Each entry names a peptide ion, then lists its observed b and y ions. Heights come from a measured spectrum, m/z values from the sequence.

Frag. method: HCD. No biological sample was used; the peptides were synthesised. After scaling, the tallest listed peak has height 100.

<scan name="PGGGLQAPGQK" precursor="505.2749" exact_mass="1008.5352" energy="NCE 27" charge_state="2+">
<peaks>
<Peak Mz="147.113" intensity="19" assignment="y1"/>
<Peak Mz="155.081" intensity="35" assignment="b2"/>
<Peak Mz="212.103" intensity="15" assignment="b3"/>
<Peak Mz="269.124" intensity="19" assignment="b4"/>
<Peak Mz="275.171" intensity="4" assignment="y2"/>
<Peak Mz="314.674" intensity="1" assignment="y6(2+)"/>
<Peak Mz="332.193" intensity="8" assignment="y3"/>
<Peak Mz="371.216" intensity="1" assignment="y7(2+)"/>
<Peak Mz="382.208" intensity="32" assignment="b5"/>
<Peak Mz="399.727" intensity="1" assignment="y8(2+)"/>
<Peak Mz="428.238" intensity="3" assignment="y9(2+)"/>
<Peak Mz="429.246" intensity="100" assignment="y4"/>
<Peak Mz="456.749" intensity="4" assignment="y10(2+)"/>
<Peak Mz="500.283" intensity="52" assignment="y5"/>
<Peak Mz="510.267" intensity="27" assignment="b6"/>
<Peak Mz="581.304" intensity="42" assignment="b7"/>
<Peak Mz="628.341" intensity="30" assignment="y6"/>
<Peak Mz="678.357" intensity="3" assignment="b8"/>
<Peak Mz="735.378" intensity="4" assignment="b9"/>
<Peak Mz="741.425" intensity="8" assignment="y7"/>
<Peak Mz="798.447" intensity="9" assignment="y8"/>
<Peak Mz="855.468" intensity="36" assignment="y9"/>
<Peak Mz="863.437" intensity="9" assignment="b10"/>
<Peak Mz="912.490" intensity="72" assignment="y10"/>
</peaks>
</scan>

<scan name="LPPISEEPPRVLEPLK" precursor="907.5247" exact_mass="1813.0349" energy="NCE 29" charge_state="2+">
<peaks>
<Peak Mz="147.113" intensity="5" assignment="y1"/>
<Peak Mz="211.144" intensity="15" assignment="b2"/>
<Peak Mz="260.197" intensity="1" assignment="y2"/>
<Peak Mz="308.197" intensity="7" assignment="b3"/>
<Peak Mz="357.250" intensity="16" assignment="y3"/>
<Peak Mz="421.281" intensity="3" assignment="b4"/>
<Peak Mz="486.292" intensity="2" assignment="y4"/>
<Peak Mz="508.313" intensity="1" assignment="b5"/>
<Peak Mz="524.829" intensity="1" assignment="y9(2+)"/>
<Peak Mz="637.356" intensity="2" assignment="b6"/>
<Peak Mz="697.388" intensity="2" assignment="y12(2+)"/>
<Peak Mz="729.404" intensity="3" assignment="b13(2+)"/>
<Peak Mz="753.930" intensity="1" assignment="y13(2+)"/>
<Peak Mz="766.398" intensity="9" assignment="b7"/>
<Peak Mz="777.930" intensity="6" assignment="b14(2+)"/>
<Peak Mz="802.456" intensity="22" assignment="y14(2+)"/>
<Peak Mz="834.472" intensity="3" assignment="b15(2+)"/>
<Peak Mz="850.983" intensity="100" assignment="y15(2+)"/>
<Peak Mz="863.451" intensity="1" assignment="b8"/>
<Peak Mz="951.599" intensity="1" assignment="y8"/>
<Peak Mz="1048.651" intensity="26" assignment="y9"/>
<Peak Mz="1116.605" intensity="1" assignment="b10"/>
<Peak Mz="1177.694" intensity="5" assignment="y10"/>
<Peak Mz="1215.673" intensity="1" assignment="b11"/>
<Peak Mz="1306.737" intensity="4" assignment="y11"/>
<Peak Mz="1328.757" intensity="3" assignment="b12"/>
<Peak Mz="1393.769" intensity="12" assignment="y12"/>
<Peak Mz="1457.800" intensity="16" assignment="b13"/>
<Peak Mz="1506.853" intensity="4" assignment="y13"/>
<Peak Mz="1603.905" intensity="38" assignment="y14"/>
<Peak Mz="1667.937" intensity="2" assignment="b15"/>
</peaks>
</scan>

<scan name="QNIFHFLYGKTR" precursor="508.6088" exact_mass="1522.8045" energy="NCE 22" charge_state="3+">
<peaks>
<Peak Mz="175.119" intensity="1" assignment="y1"/>
<Peak Mz="231.145" intensity="1" assignment="y4(2+)"/>
<Peak Mz="243.109" intensity="2" assignment="b2"/>
<Peak Mz="276.167" intensity="1" assignment="y2"/>
<Peak Mz="312.677" intensity="1" assignment="y5(2+)"/>
<Peak Mz="320.664" intensity="1" assignment="b5(2+)"/>
<Peak Mz="356.193" intensity="1" assignment="b3"/>
<Peak Mz="369.219" intensity="1" assignment="y6(2+)"/>
<Peak Mz="394.198" intensity="1" assignment="b6(2+)"/>
<Peak Mz="404.262" intensity="1" assignment="y3"/>
<Peak Mz="442.753" intensity="2" assignment="y7(2+)"/>
<Peak Mz="450.740" intensity="1" assignment="b7(2+)"/>
<Peak Mz="461.283" intensity="3" assignment="y4"/>
<Peak Mz="503.261" intensity="100" assignment="b4"/>
<Peak Mz="511.283" intensity="4" assignment="y8(2+)"/>
<Peak Mz="532.272" intensity="1" assignment="b8(2+)"/>
<Peak Mz="584.817" intensity="7" assignment="y9(2+)"/>
<Peak Mz="624.346" intensity="5" assignment="y5"/>
<Peak Mz="640.320" intensity="1" assignment="b5"/>
<Peak Mz="641.359" intensity="6" assignment="y10(2+)"/>
<Peak Mz="698.380" intensity="3" assignment="y11(2+)"/>
<Peak Mz="737.430" intensity="1" assignment="y6"/>
<Peak Mz="787.389" intensity="1" assignment="b6"/>
<Peak Mz="900.473" intensity="1" assignment="b7"/>
</peaks>
</scan>

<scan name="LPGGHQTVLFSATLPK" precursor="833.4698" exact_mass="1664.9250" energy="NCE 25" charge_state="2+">
<peaks>
<Peak Mz="147.113" intensity="4" assignment="y1"/>
<Peak Mz="211.144" intensity="7" assignment="b2"/>
<Peak Mz="244.166" intensity="100" assignment="y2"/>
<Peak Mz="357.250" intensity="9" assignment="y3"/>
<Peak Mz="590.305" intensity="15" assignment="b6"/>
<Peak Mz="655.349" intensity="25" assignment="b13(2+)"/>
<Peak Mz="671.380" intensity="12" assignment="y12(2+)"/>
<Peak Mz="728.401" intensity="34" assignment="y14(2+)"/>
<Peak Mz="763.435" intensity="8" assignment="y7"/>
<Peak Mz="776.928" intensity="60" assignment="y15(2+)"/>
<Peak Mz="790.421" intensity="12" assignment="b8"/>
<Peak Mz="876.519" intensity="9" assignment="y8"/>
<Peak Mz="903.505" intensity="10" assignment="b9"/>
<Peak Mz="1076.635" intensity="12" assignment="y10"/>
<Peak Mz="1204.694" intensity="19" assignment="y11"/>
<Peak Mz="1309.690" intensity="9" assignment="b13"/>
<Peak Mz="1422.774" intensity="49" assignment="b14"/>
</peaks>
</scan>

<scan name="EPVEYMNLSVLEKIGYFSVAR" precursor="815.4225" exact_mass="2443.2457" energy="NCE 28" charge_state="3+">
<peaks>
<Peak Mz="175.119" intensity="18" assignment="y1"/>
<Peak Mz="432.257" intensity="11" assignment="y4"/>
<Peak Mz="579.325" intensity="21" assignment="y5"/>
<Peak Mz="641.861" intensity="26" assignment="y11(2+)"/>
<Peak Mz="734.912" intensity="24" assignment="y13(2+)"/>
<Peak Mz="791.454" intensity="16" assignment="y14(2+)"/>
<Peak Mz="799.410" intensity="65" assignment="y7"/>
<Peak Mz="848.475" intensity="63" assignment="y15(2+)"/>
<Peak Mz="912.494" intensity="38" assignment="y8"/>
<Peak Mz="913.995" intensity="100" assignment="y16(2+)"/>
<Peak Mz="995.527" intensity="89" assignment="y17(2+)"/>
<Peak Mz="1040.589" intensity="19" assignment="y9"/>
<Peak Mz="1060.048" intensity="52" assignment="y18(2+)"/>
<Peak Mz="1109.583" intensity="20" assignment="y19(2+)"/>
<Peak Mz="1169.631" intensity="14" assignment="y10"/>
<Peak Mz="1282.715" intensity="19" assignment="y11"/>
<Peak Mz="1468.816" intensity="14" assignment="y13"/>
</peaks>
</scan>

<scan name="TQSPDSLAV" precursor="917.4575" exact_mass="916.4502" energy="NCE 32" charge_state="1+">
<peaks>
<Peak Mz="189.123" intensity="9" assignment="y2"/>
<Peak Mz="230.114" intensity="76" assignment="b2"/>
<Peak Mz="302.207" intensity="3" assignment="y3"/>
<Peak Mz="317.146" intensity="61" assignment="b3"/>
<Peak Mz="389.239" intensity="4" assignment="y4"/>
<Peak Mz="529.225" intensity="9" assignment="b5"/>
<Peak Mz="601.319" intensity="100" assignment="y6"/>
<Peak Mz="616.257" intensity="15" assignment="b6"/>
<Peak Mz="688.351" intensity="36" assignment="y7"/>
<Peak Mz="729.341" intensity="28" assignment="b7"/>
<Peak Mz="800.378" intensity="15" assignment="b8"/>
</peaks>
</scan>

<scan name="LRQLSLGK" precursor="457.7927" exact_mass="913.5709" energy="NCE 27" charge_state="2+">
<peaks>
<Peak Mz="147.113" intensity="49" assignment="y1"/>
<Peak Mz="204.134" intensity="100" assignment="y2"/>
<Peak Mz="270.192" intensity="9" assignment="b2"/>
<Peak Mz="299.687" intensity="8" assignment="b5(2+)"/>
<Peak Mz="317.218" intensity="19" assignment="y3"/>
<Peak Mz="356.229" intensity="2" assignment="b6(2+)"/>
<Peak Mz="384.740" intensity="2" assignment="b7(2+)"/>
<Peak Mz="398.251" intensity="6" assignment="b3"/>
<Peak Mz="401.251" intensity="6" assignment="y7(2+)"/>
<Peak Mz="404.250" intensity="19" assignment="y4"/>
<Peak Mz="511.335" intensity="22" assignment="b4"/>
<Peak Mz="517.334" intensity="4" assignment="y5"/>
<Peak Mz="598.367" intensity="49" assignment="b5"/>
<Peak Mz="645.393" intensity="11" assignment="y6"/>
<Peak Mz="711.451" intensity="98" assignment="b6"/>
<Peak Mz="768.473" intensity="93" assignment="b7"/>
</peaks>
</scan>

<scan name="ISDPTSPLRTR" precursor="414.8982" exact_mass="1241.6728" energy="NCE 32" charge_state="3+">
<peaks>
<Peak Mz="175.119" intensity="4" assignment="y1"/>
<Peak Mz="201.123" intensity="3" assignment="b2"/>
<Peak Mz="276.167" intensity="1" assignment="y2"/>
<Peak Mz="316.150" intensity="1" assignment="b3"/>
<Peak Mz="321.706" intensity="2" assignment="y5(2+)"/>
<Peak Mz="365.222" intensity="3" assignment="y6(2+)"/>
<Peak Mz="415.746" intensity="4" assignment="y7(2+)"/>
<Peak Mz="464.272" intensity="100" assignment="y8(2+)"/>
<Peak Mz="521.786" intensity="5" assignment="y9(2+)"/>
<Peak Mz="565.302" intensity="19" assignment="y10(2+)"/>
<Peak Mz="642.405" intensity="3" assignment="y5"/>
<Peak Mz="729.437" intensity="3" assignment="y6"/>
<Peak Mz="830.484" intensity="2" assignment="y7"/>
<Peak Mz="927.537" intensity="1" assignment="y8"/>
</peaks>
</scan>

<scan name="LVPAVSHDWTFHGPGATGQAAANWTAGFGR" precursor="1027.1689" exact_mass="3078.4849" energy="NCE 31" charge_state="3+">
<peaks>
<Peak Mz="175.119" intensity="16" assignment="y1"/>
<Peak Mz="213.160" intensity="49" assignment="b2"/>
<Peak Mz="232.140" intensity="19" assignment="y2"/>
<Peak Mz="310.213" intensity="6" assignment="b3"/>
<Peak Mz="379.209" intensity="9" assignment="y3"/>
<Peak Mz="381.250" intensity="25" assignment="b4"/>
<Peak Mz="436.230" intensity="40" assignment="y4"/>
<Peak Mz="480.318" intensity="6" assignment="b5"/>
<Peak Mz="490.241" intensity="3" assignment="y9(2+)"/>
<Peak Mz="507.267" intensity="43" assignment="y5"/>
<Peak Mz="608.315" intensity="66" assignment="y6"/>
<Peak Mz="768.371" intensity="5" assignment="y16(2+)"/>
<Peak Mz="794.394" intensity="50" assignment="y7"/>
<Peak Mz="801.397" intensity="5" assignment="b15(2+)"/>
<Peak Mz="816.898" intensity="47" assignment="y17(2+)"/>
<Peak Mz="819.436" intensity="8" assignment="b8"/>
<Peak Mz="836.915" intensity="12" assignment="b16(2+)"/>
<Peak Mz="845.408" intensity="51" assignment="y18(2+)"/>
<Peak Mz="887.439" intensity="7" assignment="b17(2+)"/>
<Peak Mz="908.437" intensity="74" assignment="y8"/>
<Peak Mz="913.938" intensity="62" assignment="y19(2+)"/>
<Peak Mz="915.950" intensity="4" assignment="b18(2+)"/>
<Peak Mz="979.474" intensity="91" assignment="y9"/>
<Peak Mz="979.979" intensity="5" assignment="b19(2+)"/>
<Peak Mz="987.472" intensity="15" assignment="y20(2+)"/>
<Peak Mz="1005.515" intensity="6" assignment="b9"/>
<Peak Mz="1037.996" intensity="31" assignment="y21(2+)"/>
<Peak Mz="1050.512" intensity="100" assignment="y10"/>
<Peak Mz="1121.549" intensity="98" assignment="y11"/>
<Peak Mz="1131.035" intensity="59" assignment="y22(2+)"/>
<Peak Mz="1188.549" intensity="40" assignment="y23(2+)"/>
<Peak Mz="1249.607" intensity="33" assignment="y12"/>
<Peak Mz="1253.631" intensity="7" assignment="b11"/>
<Peak Mz="1257.078" intensity="51" assignment="y24(2+)"/>
<Peak Mz="1300.594" intensity="77" assignment="y25(2+)"/>
<Peak Mz="1306.629" intensity="87" assignment="y13"/>
<Peak Mz="1350.129" intensity="24" assignment="y26(2+)"/>
<Peak Mz="1351.149" intensity="15" assignment="b27(2+)"/>
<Peak Mz="1385.647" intensity="13" assignment="y27(2+)"/>
<Peak Mz="1390.690" intensity="19" assignment="b12"/>
<Peak Mz="1407.676" intensity="61" assignment="y14"/>
<Peak Mz="1434.173" intensity="90" assignment="y28(2+)"/>
<Peak Mz="1447.712" intensity="4" assignment="b13"/>
<Peak Mz="1478.714" intensity="14" assignment="y15"/>
<Peak Mz="1535.735" intensity="13" assignment="y16"/>
<Peak Mz="1632.788" intensity="56" assignment="y17"/>
<Peak Mz="1672.823" intensity="7" assignment="b16"/>
<Peak Mz="1689.809" intensity="84" assignment="y18"/>
<Peak Mz="1826.868" intensity="15" assignment="y19"/>
<Peak Mz="1973.937" intensity="3" assignment="y20"/>
</peaks>
</scan>